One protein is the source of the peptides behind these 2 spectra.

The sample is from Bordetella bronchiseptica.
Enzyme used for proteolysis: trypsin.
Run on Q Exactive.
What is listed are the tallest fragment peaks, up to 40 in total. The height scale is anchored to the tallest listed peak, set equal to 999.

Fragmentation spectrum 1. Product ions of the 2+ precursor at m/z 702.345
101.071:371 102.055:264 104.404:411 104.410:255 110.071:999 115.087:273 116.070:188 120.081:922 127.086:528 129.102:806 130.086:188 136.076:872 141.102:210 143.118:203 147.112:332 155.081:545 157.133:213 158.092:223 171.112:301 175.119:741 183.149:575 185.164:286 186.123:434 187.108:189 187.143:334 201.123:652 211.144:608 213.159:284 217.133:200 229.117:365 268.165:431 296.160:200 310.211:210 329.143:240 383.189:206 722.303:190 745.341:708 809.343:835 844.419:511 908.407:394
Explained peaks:
m/z 102.055: imm E
m/z 158.092: y1-NH3
m/z 175.119: y1
m/z 201.123: a2
m/z 229.117: b2
m/z 268.165: int(LGP)
m/z 310.211: int(PLV)
m/z 383.189: b4
m/z 722.303: y6
m/z 745.341: y7-CH4SO
m/z 809.343: y7
m/z 908.407: y8
Peptide candidates:
1. DLGPLVSAEEM(+15.99)AR [almost certain]

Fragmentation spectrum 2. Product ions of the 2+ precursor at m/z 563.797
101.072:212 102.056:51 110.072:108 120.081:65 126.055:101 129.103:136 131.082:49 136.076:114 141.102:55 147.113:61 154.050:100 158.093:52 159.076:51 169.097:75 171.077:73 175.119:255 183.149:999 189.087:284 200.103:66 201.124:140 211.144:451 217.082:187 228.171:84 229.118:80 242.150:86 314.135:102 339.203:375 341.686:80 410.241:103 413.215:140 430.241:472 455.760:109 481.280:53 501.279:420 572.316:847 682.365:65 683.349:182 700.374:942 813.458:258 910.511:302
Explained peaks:
m/z 101.072: imm Q
m/z 102.056: imm E
m/z 131.082: int(AS-CO)
m/z 141.102: int(AP-CO)
m/z 158.093: y1-NH3
m/z 159.076: int(AS)
m/z 169.097: int(AP)
m/z 175.119: y1
m/z 183.149: int(PL-CO)
m/z 189.087: a2
m/z 200.103: int(QA)
m/z 211.144: int(PL)
m/z 217.082: b2
m/z 242.150: int(LQ)
m/z 314.135: b3
m/z 339.203: int(PLQ)
m/z 341.686: y7-H2O(2+)
m/z 410.241: int(PLQA)
m/z 413.215: y4-NH3
m/z 430.241: y4
m/z 455.760: y9(2+)
m/z 481.280: int(PLQAA)
m/z 501.279: y5
m/z 572.316: y6
m/z 682.365: y7-H2O
m/z 683.349: y7-NH3
m/z 700.374: y7
m/z 813.458: y8
m/z 910.511: y9
Peptide candidates:
1. SEPLQAAPASR [almost certain]

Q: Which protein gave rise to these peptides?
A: NADH-quinone oxidoreductase (nuoG, A0ABR4RKZ8).

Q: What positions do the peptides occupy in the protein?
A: DLGPLVSAEEMAR (134-146), SEPLQAAPASR (695-705).

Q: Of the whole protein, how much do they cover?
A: The sequence coverage is 24 of 775 residues, equal to 3%.